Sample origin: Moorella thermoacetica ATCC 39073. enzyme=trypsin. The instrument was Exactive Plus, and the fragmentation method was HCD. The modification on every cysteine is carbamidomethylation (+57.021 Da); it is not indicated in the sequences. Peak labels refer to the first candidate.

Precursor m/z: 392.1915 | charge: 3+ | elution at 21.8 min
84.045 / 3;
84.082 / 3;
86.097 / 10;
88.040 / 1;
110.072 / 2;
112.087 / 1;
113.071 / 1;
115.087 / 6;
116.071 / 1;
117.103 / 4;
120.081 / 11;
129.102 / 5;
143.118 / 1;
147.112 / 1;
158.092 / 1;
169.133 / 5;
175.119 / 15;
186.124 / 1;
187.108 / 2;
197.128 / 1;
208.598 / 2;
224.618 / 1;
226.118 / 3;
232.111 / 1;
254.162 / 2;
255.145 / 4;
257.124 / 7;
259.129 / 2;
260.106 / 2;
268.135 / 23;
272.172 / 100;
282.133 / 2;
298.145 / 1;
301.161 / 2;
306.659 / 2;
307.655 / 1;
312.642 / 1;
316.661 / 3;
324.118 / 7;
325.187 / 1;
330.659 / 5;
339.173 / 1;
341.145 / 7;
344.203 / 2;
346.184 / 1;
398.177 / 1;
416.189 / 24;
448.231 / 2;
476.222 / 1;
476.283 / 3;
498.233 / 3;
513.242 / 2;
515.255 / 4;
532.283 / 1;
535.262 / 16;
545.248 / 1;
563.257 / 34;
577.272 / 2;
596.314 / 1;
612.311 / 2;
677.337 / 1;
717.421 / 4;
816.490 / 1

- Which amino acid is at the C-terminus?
  Arginine, symbol R.

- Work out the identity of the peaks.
  - y1 +R, 175.119
- y2 +P, 272.172
- y4 +QD, 515.255
- y5 +P, 612.311
- y5^2, 306.659
- b3 +SGR, 301.161
- b4 +D, 416.189
- b4^2, 208.598
- b5 +F, 563.257
- b5^2, 282.133
- b6^2 +P, 330.659
- y1-17, 158.092
- y2-18, 254.162
- y2-17, 255.145
- y4-17, 498.233
- y5-17^2, 298.145
- y9-18^2, 535.262
- b4-18, 398.177
- b5-18, 545.248
- PQ internal, 226.118
- PQD internal, 341.145
- GRDF internal, 476.222
- imm(Q-17), 84.045
- imm(D), 88.040
- imm(R-17), 112.087
- imm(F), 120.081

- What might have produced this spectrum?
  SGRDFPQDPR
Chance of being right: 99%
Close rivals: none close

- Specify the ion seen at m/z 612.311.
  mz=612.311; ion=y5; description=the last 5 residues (PQDPR), charge 1+

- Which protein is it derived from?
  Pyruvate, phosphate dikinase (Moth_0607, Q2RKV2), residues 193 to 202; it is shared, with other genes numbering 1.